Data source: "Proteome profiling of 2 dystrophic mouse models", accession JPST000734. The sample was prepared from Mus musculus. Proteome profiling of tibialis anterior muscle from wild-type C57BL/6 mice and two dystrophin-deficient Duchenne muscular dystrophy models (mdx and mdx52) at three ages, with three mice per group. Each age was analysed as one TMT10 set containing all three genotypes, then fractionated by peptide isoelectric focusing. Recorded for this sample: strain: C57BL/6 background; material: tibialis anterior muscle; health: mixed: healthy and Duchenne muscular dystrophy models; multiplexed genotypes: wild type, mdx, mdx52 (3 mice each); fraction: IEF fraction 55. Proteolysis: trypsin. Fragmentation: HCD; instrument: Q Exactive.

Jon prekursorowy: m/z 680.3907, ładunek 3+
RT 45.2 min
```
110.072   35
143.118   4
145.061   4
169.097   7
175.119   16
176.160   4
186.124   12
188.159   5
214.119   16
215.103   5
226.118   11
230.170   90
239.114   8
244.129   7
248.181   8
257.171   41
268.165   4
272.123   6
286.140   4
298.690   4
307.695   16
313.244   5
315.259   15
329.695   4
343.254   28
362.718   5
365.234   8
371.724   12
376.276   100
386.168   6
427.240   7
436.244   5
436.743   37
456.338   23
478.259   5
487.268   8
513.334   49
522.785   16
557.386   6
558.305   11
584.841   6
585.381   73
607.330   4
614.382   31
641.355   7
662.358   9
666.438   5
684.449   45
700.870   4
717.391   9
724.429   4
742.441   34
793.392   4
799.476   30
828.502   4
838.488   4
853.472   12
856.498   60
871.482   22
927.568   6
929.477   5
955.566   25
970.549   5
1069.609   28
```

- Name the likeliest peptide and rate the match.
  (tmt)-ILEVN(deam)GVNVEGATHK(tmt) (confidence 99%)

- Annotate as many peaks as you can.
  imm. H	110.072
internal VN-CO	186.124
internal VN	214.119
internal VN(deam)	215.103
tag ion	230.170
internal TH	239.114
y2++	257.171
internal VN(deam)G	272.123
internal VEG	286.140
y3-H2O++	298.690
y3++	307.695
a1	315.259
b1	343.254
y5-H2O++	362.718
y5++	371.724
y1	376.276
internal N(deam)GVN	386.168
y6-H2O++	427.240
y6++	436.244
b2	456.338
y2	513.334
a3	557.386
b3	585.381
y3	614.382
b4-H2O	666.438
b4	684.449
y5-H2O	724.429
y5	742.441
b5	799.476
a6	828.502
b6-H2O	838.488
y6-H2O	853.472
b6	856.498
y6	871.482
a7	927.568
b7	955.566
y7	970.549
b8	1069.609

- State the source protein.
  Sorting nexin-27 (Snx27, Q3UHD6), residues 99 to 113.

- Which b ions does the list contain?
  b1, b2, b3, b4, b5, b6, b7 and b8.